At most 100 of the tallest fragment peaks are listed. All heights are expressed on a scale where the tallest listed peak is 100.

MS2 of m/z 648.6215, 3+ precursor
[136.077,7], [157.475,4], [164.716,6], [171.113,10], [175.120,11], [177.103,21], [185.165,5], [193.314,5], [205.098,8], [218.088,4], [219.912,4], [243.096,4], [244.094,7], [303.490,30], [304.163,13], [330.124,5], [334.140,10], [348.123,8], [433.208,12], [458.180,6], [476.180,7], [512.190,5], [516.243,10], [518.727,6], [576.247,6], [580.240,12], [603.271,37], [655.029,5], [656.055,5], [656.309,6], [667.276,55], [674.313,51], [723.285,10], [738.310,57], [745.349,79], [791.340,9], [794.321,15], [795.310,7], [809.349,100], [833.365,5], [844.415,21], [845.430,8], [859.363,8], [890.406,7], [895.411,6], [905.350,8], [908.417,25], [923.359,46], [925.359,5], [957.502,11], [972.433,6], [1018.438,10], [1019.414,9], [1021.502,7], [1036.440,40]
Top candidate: GFDQQM(+15.99)AELVAASM(+15.99)EER
How sure: very strong
Other contenders: none
Modifications: oxidation on M6 and oxidation on M14
Calculated monoisotopic mass: 1942.8401 Da
Share of listed intensity explained: 84%
Protein's organism: Drosophila melanogaster
Interpreted peaks: [(175.120, "y1 +R"), (304.163, "y2 +E"), (433.208, "y3 +E"), (580.240, "y4 +M(+15.99)"), (667.276, "y5 +S"), (334.140, "y5++"), (738.310, "y6 +A"), (809.349, "y7 +A"), (908.417, "y8 +V"), (1021.502, "y9 +L"), (205.098, "b2 +GF"), (576.247, "b5 +DQQ"), (723.285, "b6 +M(+15.99)"), (794.321, "b7 +A"), (923.359, "b8 +E"), (1036.440, "b9 +L"), (516.243, "y4-CH4SO"), (603.271, "y5-CH4SO"), (674.313, "y6-CH4SO"), (745.349, "y7-CH4SO"), (791.340, "y7-H2O"), (844.415, "y8-CH4SO"), (890.406, "y8-H2O"), (957.502, "y9-CH4SO"), (859.363, "b8-CH4SO"), (905.350, "b8-H2O"), (1018.438, "b9-H2O"), (1019.414, "b9-NH3"), (177.103, "a2"), (972.433, "prec++"), (171.113, "VA internal"), (244.094, "DQ internal"), (348.123, "M(+15.99)AE internal"), (476.180, "QM(+15.99)AE internal")]

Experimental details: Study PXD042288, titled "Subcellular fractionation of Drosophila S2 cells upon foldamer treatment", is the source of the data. This one is from Drosophila melanogaster. Sample conditions: material: cultured cells; medium: Schneider's Drosophila medium; time: 48 h. Digestion was done with trypsin. The instrument in this experiment was Q Exactive HF; ions were fragmented by HCD.